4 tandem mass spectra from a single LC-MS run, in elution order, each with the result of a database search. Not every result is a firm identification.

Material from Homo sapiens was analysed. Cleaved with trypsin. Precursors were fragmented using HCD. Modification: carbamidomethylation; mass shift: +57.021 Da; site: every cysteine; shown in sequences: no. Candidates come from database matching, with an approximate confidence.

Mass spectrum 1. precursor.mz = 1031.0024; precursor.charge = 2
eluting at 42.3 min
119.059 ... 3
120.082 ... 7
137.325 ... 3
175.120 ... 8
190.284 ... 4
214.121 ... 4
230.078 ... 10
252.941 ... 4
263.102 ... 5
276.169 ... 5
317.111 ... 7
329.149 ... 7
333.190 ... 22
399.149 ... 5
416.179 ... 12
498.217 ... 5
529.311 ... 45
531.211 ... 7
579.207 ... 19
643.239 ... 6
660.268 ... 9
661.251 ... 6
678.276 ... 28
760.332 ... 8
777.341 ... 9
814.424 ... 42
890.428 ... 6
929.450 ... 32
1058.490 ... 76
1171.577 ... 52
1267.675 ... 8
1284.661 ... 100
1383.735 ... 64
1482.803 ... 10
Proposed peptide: FDSN[Deamidated]NVVLIEDNGNPVGTR
Probability: 0.65
Also possible: FDSNN[Deamidated]VVLIEDNGNPVGTR (0.30)
Too few site-determining ions to place the modification firmly.
Taxon: Homo sapiens
Peak identities for the leading candidate: {"175.120": "y1", "276.169": "y2", "333.190": "y3", "529.311": "y5", "814.424": "y8", "929.450": "y9", "1058.490": "y10", "1171.577": "y11", "1284.661": "y12", "1383.735": "y13", "1482.803": "y14", "263.102": "b2", "579.207": "b5", "678.276": "b6", "777.341": "b7", "890.428": "b8", "660.268": "b6-H2O", "661.251": "b6-NH3", "214.121": "internal NV", "230.078": "internal N[Deamidated]N", "317.111": "internal SN[Deamidated]N", "329.149": "internal N[Deamidated]NV", "416.179": "internal SN[Deamidated]NV", "120.082": "immonium F"}

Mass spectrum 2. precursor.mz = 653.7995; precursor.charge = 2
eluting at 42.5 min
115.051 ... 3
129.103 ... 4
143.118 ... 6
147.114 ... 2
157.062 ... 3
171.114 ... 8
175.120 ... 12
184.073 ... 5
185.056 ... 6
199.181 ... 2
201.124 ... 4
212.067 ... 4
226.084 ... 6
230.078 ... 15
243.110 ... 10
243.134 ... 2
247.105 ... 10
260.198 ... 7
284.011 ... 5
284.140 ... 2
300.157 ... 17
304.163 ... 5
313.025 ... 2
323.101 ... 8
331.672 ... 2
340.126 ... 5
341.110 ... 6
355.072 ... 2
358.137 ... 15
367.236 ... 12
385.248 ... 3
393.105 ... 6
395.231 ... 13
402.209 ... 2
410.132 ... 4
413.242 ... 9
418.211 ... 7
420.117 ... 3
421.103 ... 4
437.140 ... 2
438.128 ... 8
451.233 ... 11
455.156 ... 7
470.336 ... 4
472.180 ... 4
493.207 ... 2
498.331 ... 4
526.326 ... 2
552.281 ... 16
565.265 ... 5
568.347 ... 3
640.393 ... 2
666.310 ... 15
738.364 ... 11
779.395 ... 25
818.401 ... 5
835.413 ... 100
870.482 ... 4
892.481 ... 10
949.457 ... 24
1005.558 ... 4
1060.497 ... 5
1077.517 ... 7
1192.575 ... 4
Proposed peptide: N[Deamidated]NQNPWTFER
Probability: 0.55
Also possible: NN[Deamidated]QNPWTFER (0.45)
Too few site-determining ions to place the modification firmly.
Taxon: Homo sapiens
Peak identities for the leading candidate: {"175.120": "y1", "304.163": "y2", "451.233": "y3", "552.281": "y4", "738.364": "y5", "835.413": "y6", "418.211": "y6²⁺", "949.457": "y7", "1077.517": "y8", "230.078": "b2", "358.137": "b3", "472.180": "b4", "1060.497": "y8-NH3", "212.067": "b2-H2O", "340.126": "b3-H2O", "341.110": "b3-NH3", "455.156": "b4-NH3", "243.110": "internal NQ", "284.140": "internal PW"}

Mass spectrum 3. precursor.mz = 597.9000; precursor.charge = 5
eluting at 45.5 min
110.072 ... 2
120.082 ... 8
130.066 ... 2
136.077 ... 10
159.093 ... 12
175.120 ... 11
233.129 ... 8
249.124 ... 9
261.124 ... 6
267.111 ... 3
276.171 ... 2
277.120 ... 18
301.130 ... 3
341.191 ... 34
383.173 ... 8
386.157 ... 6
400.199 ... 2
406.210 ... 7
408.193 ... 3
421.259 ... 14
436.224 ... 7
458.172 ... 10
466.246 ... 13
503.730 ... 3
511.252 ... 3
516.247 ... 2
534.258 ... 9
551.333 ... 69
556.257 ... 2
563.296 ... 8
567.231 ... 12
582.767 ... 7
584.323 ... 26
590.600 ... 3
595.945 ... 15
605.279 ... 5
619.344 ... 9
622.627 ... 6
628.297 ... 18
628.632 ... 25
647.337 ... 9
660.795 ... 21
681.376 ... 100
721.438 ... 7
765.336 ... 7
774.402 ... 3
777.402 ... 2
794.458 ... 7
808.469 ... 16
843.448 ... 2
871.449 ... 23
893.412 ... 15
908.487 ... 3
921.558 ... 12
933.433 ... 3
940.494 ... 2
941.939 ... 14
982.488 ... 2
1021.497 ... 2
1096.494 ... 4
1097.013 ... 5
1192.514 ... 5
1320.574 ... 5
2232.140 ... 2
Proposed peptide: HEHYPTPSGWQPPRDPPPN[Deamidated]LPYFVR
Probability: 0.90
Also possible: HEHYPTPSGWQPPRDPPPNLPYFVR via the M+1 peak (0.05)
Mods: deamidation on N19
Calculated mass: 2984.4358 Da
Precursor mass error: +9.3 ppm
Bond coverage: 13 of 24
Taxon: Homo sapiens
Peak identities for the leading candidate: {"175.120": "y1", "421.259": "y3", "584.323": "y4", "681.376": "y5", "341.191": "y5²⁺", "794.458": "y6", "267.111": "b2", "567.231": "b4", "765.336": "b6", "383.173": "b6²⁺", "503.730": "b9²⁺", "1192.514": "b10", "1320.574": "b11", "660.795": "b11²⁺", "893.412": "b15²⁺", "595.945": "b15³⁺", "941.939": "b16²⁺", "628.297": "b16³⁺", "1096.494": "b19²⁺", "386.157": "b3-H2O", "933.433": "b16-NH3²⁺", "233.129": "internal YP-CO", "261.124": "internal YP", "301.130": "internal HY", "408.193": "internal PYF", "466.246": "internal PPRD", "556.257": "internal PSGWQ", "563.296": "internal PPRDP", "110.072": "immonium H", "120.082": "immonium F", "136.077": "immonium Y", "159.093": "immonium W", "628.632": "b16³⁺ M+1"}

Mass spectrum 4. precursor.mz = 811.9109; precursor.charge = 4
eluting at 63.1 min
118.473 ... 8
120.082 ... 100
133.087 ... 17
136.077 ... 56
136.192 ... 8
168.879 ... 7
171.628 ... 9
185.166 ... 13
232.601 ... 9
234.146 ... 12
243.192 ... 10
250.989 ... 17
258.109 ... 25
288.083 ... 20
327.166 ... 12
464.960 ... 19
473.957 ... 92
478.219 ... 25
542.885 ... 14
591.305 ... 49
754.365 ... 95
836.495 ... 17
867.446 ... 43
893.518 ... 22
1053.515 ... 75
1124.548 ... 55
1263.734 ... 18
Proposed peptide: LVGVGPEALGLQEFLDGDYFAGELYLDESK
Probability: 0.90
Mods: none
Calculated mass: 3243.5863 Da
Precursor mass error: +8.7 ppm
Bond coverage: 9 of 29
Taxon: Homo sapiens
Peak identities: {"234.146": "y2", "478.219": "y4", "591.305": "y5", "754.365": "y6", "867.446": "y7", "1053.515": "y9", "1124.548": "y10", "836.495": "b9", "893.518": "b10", "185.166": "a2", "258.109": "internal QE", "288.083": "internal DGD", "120.082": "immonium F", "136.077": "immonium Y"}